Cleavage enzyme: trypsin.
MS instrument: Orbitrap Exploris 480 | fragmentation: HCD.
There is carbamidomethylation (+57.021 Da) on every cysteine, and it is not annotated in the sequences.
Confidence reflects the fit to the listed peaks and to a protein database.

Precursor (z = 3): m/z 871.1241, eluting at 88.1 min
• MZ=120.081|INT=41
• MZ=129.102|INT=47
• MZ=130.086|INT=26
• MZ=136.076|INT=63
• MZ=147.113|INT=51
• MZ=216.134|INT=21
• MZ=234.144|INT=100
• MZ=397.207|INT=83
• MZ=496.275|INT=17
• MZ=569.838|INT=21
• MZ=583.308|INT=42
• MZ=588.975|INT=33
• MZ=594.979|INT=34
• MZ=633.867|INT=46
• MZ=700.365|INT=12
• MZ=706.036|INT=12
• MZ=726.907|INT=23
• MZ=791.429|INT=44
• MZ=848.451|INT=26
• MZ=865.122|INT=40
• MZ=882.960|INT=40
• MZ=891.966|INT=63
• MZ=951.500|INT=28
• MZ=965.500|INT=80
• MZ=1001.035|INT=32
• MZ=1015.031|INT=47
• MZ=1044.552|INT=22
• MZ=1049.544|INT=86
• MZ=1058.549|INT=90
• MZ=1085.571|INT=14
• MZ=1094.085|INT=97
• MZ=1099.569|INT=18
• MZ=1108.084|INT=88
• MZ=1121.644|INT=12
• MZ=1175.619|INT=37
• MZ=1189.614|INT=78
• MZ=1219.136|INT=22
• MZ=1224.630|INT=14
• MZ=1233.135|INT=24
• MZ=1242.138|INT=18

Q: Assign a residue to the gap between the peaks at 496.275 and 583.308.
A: The spacing of 87.033 matches serine (S), whose residue mass is 87.032.

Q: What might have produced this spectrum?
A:
1. NRLPRSVTTIQWENSFVSVYSK [near certain]

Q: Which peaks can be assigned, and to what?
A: 147.113 -> y1 +K; 234.144 -> y2 +S; 397.207 -> y3 +Y; 496.275 -> y4 +V; 583.308 -> y5 +S; 569.838 -> b10^2; 633.867 -> b11^2 +Q; 726.907 -> b12^2 +W; 791.429 -> b13^2 +E; 848.451 -> b14^2 +N; 891.966 -> b15^2 +S; 965.500 -> b16^2 +F; 1015.031 -> b17^2 +V; 1058.549 -> b18^2 +S; 1108.084 -> b19^2 +V; 1189.614 -> b20^2 +Y; 1233.135 -> b21^2 +S; 129.102 -> y1-H2O; 130.086 -> y1-NH3; 216.134 -> y2-H2O; 1121.644 -> b10-NH3; 882.960 -> b15-H2O^2; 1049.544 -> b18-H2O^2; 1099.569 -> b19-NH3^2; 1224.630 -> b21-NH3^2; 865.122 -> precursor-H2O^3; 120.081 -> imm(F); 136.076 -> imm(Y)